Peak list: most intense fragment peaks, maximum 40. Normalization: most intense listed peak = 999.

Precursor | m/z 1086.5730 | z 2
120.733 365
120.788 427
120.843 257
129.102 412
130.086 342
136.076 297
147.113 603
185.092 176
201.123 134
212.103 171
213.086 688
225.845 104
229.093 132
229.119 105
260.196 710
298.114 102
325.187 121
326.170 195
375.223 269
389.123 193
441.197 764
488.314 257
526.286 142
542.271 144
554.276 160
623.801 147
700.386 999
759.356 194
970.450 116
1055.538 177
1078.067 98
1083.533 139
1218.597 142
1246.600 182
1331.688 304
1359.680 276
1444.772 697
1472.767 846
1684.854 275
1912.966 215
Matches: {"NNC[+57.0215]LTRPNIYLIPDIDLK": "99%"}
Modifications: carbamidomethylation on C3 | Bond coverage: 12 of 17 | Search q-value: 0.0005 | Protein's organism: Homo sapiens | Specificity: one end was not made by the enzyme | Order not fixed by the main ion series: L4-R6, P7-N8, P13-D14
Matched peaks:
120.733 365 n/a
120.788 427 n/a
120.843 257 n/a
129.102 412 y1-H2O
130.086 342 y1-NH3
136.076 297 imm Y
147.113 603 y1
185.092 176 PD-CO internal
201.123 134 DI-CO internal
212.103 171 PN internal
213.086 688 PD internal
225.845 104 n/a
229.093 132 b2
229.119 105 DI internal
260.196 710 y2
298.114 102 n/a
325.187 121 PNI internal
326.170 195 IPD internal
375.223 269 y3
389.123 193 b3
441.197 764 PDID internal
488.314 257 n/a
526.286 142 n/a
542.271 144 b9^2
554.276 160 n/a
623.801 147 b10^2
700.386 999 y6
759.356 194 b6
970.450 116 b8
1055.538 177 a9
1078.067 98 parent-NH3^2
1083.533 139 b9
1218.597 142 a10
1246.600 182 b10
1331.688 304 a11
1359.680 276 b11
1444.772 697 a12
1472.767 846 b12
1684.854 275 b14
1912.966 215 b16

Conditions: The sample comes from Homo sapiens. The sample: strain: Expi293F; material: purified recombinant PBAF complex bound to acetylated nucleosome; treatment: DSS cross-linking with ADP-BeF3. Cleavage enzyme: trypsin. Instrument and fragmentation method: Q Exactive, HCD.